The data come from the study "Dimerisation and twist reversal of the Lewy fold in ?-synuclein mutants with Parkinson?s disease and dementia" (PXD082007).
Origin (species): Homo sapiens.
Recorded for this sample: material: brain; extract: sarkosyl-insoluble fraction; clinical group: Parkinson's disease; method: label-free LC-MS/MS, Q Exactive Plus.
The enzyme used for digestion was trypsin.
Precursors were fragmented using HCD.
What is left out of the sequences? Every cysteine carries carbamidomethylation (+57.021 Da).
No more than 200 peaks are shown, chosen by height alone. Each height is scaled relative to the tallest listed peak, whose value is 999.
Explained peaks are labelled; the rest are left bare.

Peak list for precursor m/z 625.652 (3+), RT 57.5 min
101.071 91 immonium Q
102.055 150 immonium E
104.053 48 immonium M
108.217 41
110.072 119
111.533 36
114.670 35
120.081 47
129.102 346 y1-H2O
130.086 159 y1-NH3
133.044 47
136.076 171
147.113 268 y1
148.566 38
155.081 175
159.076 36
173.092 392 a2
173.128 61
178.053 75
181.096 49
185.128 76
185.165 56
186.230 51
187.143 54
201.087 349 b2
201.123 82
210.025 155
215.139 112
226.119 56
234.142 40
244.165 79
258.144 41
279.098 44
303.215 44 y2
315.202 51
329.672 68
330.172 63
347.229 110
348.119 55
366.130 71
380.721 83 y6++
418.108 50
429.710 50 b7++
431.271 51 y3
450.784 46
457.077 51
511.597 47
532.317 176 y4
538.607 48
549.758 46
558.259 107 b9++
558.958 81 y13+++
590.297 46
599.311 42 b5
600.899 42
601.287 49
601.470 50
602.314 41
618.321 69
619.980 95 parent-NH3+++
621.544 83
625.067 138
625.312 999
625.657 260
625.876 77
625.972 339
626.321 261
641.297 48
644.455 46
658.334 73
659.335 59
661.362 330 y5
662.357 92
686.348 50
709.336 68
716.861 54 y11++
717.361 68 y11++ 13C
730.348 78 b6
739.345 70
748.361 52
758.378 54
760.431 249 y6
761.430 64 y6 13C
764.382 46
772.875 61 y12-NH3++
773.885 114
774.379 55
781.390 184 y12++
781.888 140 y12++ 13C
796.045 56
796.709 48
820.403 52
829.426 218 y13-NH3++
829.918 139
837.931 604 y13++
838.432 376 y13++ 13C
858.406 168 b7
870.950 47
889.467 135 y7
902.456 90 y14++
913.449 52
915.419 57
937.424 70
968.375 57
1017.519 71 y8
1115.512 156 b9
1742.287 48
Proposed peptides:
1. AELERMQQEVETQRK	firm, 99%
Molecular formula: C76H131N25O28S
Explained intensity: 47%
Protein match: Kinesin-like protein KIF16B (KIF16B, Q96L93)
Residues: 628-642
Species: Homo sapiens